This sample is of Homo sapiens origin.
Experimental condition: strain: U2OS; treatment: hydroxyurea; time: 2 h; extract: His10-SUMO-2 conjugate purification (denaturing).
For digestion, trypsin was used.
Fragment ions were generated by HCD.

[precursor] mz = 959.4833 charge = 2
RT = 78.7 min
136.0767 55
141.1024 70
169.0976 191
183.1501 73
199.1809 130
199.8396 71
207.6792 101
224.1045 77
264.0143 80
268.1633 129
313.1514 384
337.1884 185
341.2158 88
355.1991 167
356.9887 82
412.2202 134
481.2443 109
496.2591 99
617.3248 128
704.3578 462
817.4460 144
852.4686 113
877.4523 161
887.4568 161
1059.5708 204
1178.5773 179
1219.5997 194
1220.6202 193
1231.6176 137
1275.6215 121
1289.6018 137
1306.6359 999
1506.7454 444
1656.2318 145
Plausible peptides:
#1 (+43.01)-TPAVSISC(+57.02)LELSNNLEK [0.99]
Molecular formula: C80H136N22O30S | Error: +0.4 ppm | Source protein: Proton-coupled zinc antiporter SLC30A1 (SLC30A1, Q9Y6M5) | Position in protein: 462-478 | Taxon: Homo sapiens
Assignments: 141.1024 int(PA-28), 169.0976 int(PA), 224.1045 b(2)-18, 313.1514 b(3), 355.1991 int(PAVS), 412.2202 b(4), 481.2443 b(5)-18, 617.3248 y(5), 704.3578 y(6), 817.4460 y(7), 887.4568 y(16)^2+, 1059.5708 y(9), 1219.5997 y(10), 1289.6018 y(11)-17, 1306.6359 y(11), 1506.7454 y(13)